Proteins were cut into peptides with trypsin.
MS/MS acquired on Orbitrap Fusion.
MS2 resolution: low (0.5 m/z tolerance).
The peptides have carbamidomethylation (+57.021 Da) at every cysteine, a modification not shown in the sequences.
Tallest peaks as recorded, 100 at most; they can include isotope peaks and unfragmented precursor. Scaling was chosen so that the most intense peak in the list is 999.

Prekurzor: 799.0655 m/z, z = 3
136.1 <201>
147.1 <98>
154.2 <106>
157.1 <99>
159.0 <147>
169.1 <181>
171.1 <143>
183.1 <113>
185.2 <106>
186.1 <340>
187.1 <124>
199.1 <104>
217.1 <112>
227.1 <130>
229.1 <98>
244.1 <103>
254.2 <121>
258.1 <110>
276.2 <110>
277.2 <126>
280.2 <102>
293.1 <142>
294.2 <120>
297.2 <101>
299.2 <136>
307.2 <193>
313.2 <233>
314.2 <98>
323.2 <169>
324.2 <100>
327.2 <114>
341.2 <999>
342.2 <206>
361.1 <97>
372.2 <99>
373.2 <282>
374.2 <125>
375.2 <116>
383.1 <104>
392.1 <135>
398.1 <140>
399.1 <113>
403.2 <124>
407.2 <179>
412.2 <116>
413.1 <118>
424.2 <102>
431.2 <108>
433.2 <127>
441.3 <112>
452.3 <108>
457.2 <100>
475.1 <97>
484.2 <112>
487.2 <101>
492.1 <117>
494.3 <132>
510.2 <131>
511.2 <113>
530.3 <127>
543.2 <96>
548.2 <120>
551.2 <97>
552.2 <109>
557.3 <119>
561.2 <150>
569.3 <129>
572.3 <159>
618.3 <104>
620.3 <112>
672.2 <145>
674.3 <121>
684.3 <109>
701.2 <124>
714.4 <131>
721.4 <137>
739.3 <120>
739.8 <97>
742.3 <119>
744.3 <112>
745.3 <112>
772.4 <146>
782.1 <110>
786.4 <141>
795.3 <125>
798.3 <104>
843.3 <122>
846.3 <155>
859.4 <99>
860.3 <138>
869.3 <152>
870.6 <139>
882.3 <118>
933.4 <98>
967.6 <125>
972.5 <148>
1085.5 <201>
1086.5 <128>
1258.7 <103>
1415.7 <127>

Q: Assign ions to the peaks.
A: 186.1: b2, 373.2: y3, 136.1: Imm-Y, 1085.5: y9, 169.1: b2-NH3, 972.5: y8, 299.2: b3, 510.2: y4, 1086.5: y9 13C, 967.6: y16++, 744.3: y6, 258.1: y2-H2O, 276.2: y2, 859.4: y7, 147.1: y1

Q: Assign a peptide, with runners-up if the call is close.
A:
1. ANIYENYIDTLLLDAYHPEK | 0.99

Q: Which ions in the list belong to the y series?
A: y1, y2, y3, y4, y6, y7, y8, y9 and y16.

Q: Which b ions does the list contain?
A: b2 and b3.